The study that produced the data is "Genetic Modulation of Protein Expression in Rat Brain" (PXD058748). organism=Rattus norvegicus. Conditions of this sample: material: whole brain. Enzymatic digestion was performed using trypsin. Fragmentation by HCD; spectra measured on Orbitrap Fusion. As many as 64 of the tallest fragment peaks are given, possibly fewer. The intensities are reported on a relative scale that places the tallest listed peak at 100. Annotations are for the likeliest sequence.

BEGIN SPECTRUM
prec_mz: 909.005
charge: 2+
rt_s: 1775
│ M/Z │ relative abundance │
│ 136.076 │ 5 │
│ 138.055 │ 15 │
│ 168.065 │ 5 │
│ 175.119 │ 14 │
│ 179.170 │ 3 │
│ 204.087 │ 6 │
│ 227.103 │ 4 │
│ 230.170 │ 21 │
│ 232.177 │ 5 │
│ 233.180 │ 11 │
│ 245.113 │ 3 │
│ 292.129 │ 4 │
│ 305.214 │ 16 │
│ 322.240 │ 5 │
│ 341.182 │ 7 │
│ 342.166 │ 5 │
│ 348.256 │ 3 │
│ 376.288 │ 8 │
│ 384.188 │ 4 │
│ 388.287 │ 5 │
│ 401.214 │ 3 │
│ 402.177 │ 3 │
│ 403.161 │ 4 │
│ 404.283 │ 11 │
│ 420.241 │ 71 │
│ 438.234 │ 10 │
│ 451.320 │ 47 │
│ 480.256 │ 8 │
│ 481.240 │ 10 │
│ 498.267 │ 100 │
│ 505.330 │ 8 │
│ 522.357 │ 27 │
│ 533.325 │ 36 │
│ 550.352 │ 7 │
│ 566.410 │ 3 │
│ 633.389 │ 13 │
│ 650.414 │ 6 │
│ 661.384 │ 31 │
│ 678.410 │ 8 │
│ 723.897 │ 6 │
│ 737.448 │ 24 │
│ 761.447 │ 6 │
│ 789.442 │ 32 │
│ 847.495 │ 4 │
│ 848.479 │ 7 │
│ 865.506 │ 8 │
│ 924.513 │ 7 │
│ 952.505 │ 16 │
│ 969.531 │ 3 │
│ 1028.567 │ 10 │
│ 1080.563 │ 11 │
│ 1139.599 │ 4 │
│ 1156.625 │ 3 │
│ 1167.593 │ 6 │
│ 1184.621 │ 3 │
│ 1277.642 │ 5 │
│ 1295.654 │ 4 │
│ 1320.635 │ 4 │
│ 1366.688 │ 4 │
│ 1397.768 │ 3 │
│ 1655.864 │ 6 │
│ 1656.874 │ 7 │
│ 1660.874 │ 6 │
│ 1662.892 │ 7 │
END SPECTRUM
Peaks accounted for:
451.320: y1 +K(+304.21)
522.357: y2 +A
650.414: y3 +Q
737.448: y4 +S
865.506: y5 +Q
1028.567: y6 +Y
1156.625: y7 +Q
1397.768: y9 +LQ
420.241: b1 +(+304.21)-D
533.325: b2 +L
661.384: b3 +Q
789.442: b4 +Q
952.505: b5 +Y
1080.563: b6 +Q
1167.593: b7 +S
1295.654: b8 +Q
1366.688: b9 +A
847.495: y5-H2O
848.479: y5-NH3
1139.599: y7-NH3
1277.642: b8-H2O
505.330: a2
633.389: a3
761.447: a4
924.513: a5
292.129: int QY
136.076: imm Y
305.214: intact tag
Proposed sequence: (+304.21)-DLQQYQSQAK(+304.21)
Confidence: secure, 99%
Molecular formula: C67[13C]14H131N17[15N]4O25; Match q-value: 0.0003; Measured neutral mass: 1815.995 Da; Order not fixed by the main ion series: none